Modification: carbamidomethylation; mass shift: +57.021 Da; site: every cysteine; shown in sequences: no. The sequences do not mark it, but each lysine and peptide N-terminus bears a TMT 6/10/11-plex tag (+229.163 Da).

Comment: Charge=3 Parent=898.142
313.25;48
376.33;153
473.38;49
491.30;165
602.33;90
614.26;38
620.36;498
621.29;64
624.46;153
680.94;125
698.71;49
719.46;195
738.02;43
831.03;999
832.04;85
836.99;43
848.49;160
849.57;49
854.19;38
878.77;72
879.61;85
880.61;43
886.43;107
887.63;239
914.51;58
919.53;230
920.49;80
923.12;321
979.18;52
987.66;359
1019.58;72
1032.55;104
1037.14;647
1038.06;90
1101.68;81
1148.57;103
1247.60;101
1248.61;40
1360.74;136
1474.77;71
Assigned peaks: 376.33 [y1], 491.30 [y2], 620.36 [y3], 719.46 [y4], 848.49 [y5], 919.53 [y6], 1032.55 [y7], 1019.58 [b7], 1148.57 [b8], 1247.60 [b9], 624.46 [b9++], 1360.74 [b10], 680.94 [b10++], 1474.77 [b11], 738.02 [b11++], 831.03 [b12++], 887.63 [b13++], 923.12 [b14++], 987.66 [b15++], 1037.14 [b16++], 1101.68 [b17++], 602.33 [y3-H2O], 621.29 [y3 iso1], 849.57 [y5 iso1], 1248.61 [b9 iso1]
Assignment: LFGEDEVEVLNWLAEVEDK, probability 0.99
Modified residues: only the fixed ones | Molecular formula: C117[13C]8H192N24[15N]2O39 | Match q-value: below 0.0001

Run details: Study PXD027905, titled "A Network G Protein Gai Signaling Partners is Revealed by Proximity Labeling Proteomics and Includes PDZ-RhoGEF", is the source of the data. In terms of species, the sample is from Homo sapiens. Digestion enzyme: trypsin. MS instrument: Orbitrap Fusion | fragmentation: CID. MS2 resolution: low (0.5 m/z tolerance).